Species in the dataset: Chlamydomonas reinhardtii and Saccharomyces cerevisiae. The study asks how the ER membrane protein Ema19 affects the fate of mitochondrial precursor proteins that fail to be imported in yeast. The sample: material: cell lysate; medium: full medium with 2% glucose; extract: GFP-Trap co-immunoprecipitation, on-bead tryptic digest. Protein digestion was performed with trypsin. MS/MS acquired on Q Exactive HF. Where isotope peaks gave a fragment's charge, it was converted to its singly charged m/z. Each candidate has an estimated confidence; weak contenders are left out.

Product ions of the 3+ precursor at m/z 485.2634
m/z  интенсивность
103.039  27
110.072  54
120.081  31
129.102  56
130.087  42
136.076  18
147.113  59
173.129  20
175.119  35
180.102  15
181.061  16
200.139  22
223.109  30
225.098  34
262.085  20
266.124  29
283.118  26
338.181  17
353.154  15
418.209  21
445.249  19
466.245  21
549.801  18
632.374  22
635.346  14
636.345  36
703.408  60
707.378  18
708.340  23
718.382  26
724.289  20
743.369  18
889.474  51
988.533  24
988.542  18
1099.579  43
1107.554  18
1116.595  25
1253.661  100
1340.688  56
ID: LSHQVGEASRLEK
Estimated probability: 0.99
Alternative assignments: -
Monoisotopic mass: 1452.7685 Da
Intensity explained: 60%
Bond coverage: 8 of 12
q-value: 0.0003
Protein match: Acetyl-CoA carboxylase (ACC1, Q00955)
Observed mass: 1452.768 Da
Residues whose order the peaks leave open: G6-E7, S9-E12
Marked peaks: 1253.661 = y11 | 703.408 = y6 | 147.113 = y1 | 1340.688 = y12 | 129.102 = y1-H2O | 110.072 = imm(H) | 889.474 = y8 | 1099.579 = y10-NH3 | 130.087 = y1-NH3 | 225.098 = internal SH | 266.124 = internal HQ | 1116.595 = y10 | 632.374 = y5 | 466.245 = b4 | 173.129 = a2 | 988.542 = y9 | 549.801 = y10-H2O 2+ | 338.181 = b3